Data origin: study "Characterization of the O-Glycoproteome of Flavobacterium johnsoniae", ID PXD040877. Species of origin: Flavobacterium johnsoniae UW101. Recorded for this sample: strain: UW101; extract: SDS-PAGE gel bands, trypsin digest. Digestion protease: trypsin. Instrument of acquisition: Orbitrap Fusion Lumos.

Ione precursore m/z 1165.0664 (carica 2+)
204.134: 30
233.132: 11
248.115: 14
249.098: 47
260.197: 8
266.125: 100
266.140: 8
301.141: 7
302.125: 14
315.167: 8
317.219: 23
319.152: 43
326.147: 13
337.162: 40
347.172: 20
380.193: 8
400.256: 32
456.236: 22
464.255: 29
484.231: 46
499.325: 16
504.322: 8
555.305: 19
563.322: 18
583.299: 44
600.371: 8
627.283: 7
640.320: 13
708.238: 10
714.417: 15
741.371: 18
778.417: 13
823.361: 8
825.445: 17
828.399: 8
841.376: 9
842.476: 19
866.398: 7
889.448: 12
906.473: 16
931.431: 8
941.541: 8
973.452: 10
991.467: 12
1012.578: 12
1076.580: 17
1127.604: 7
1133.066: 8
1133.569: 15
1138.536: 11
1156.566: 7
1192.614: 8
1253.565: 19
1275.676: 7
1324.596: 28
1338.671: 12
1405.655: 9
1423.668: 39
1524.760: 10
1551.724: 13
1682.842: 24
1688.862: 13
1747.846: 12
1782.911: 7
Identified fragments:
204.134	y2
317.219	y3
464.255	y4
563.322	y5
778.417	y7
906.473	y8
1076.580	y10
1338.671	y12
266.125	b2
337.162	b3
484.231	b4
583.299	b5
640.320	b6
741.371	b7
828.399	b8
991.467	b9
1138.536	b10
1253.565	b11
627.283	b11^2+
1324.596	b12
1423.668	b13
1551.724	b14
400.256	y4-CH4SO
499.325	y5-CH4SO
600.371	y6-CH4SO
714.417	y7-CH4SO
842.476	y8-CH4SO
889.448	y8-NH3
941.541	y9-CH4SO
1012.578	y10-CH4SO
1127.604	y11-CH4SO
1682.842	y16-CH4SO
248.115	b2-H2O
249.098	b2-NH3
319.152	b3-H2O
973.452	b9-H2O
1405.655	b13-H2O
456.236	a4
555.305	a5
1133.066	precursor-CH4SO^2+
1156.566	precursor-NH3^2+
315.167	NTV internal
347.172	QAF internal
1133.569	precursor-CH4SO^2+ isotope
Proposed sequence: HQAFVGTSYFDAVQNTVM[Oxidation]LGK
Probability correct: 99%
Competing matches: none
PTMs: oxidation on M18
Molecular formula: C104H157N27O32S
Error: -1.1 ppm
From protein: Isocitrate lyase (Fjoh_1739, A5FJ46)
Position in protein: 391-411
Taxon: Flavobacterium johnsoniae
Observed mass: 2328.118 Da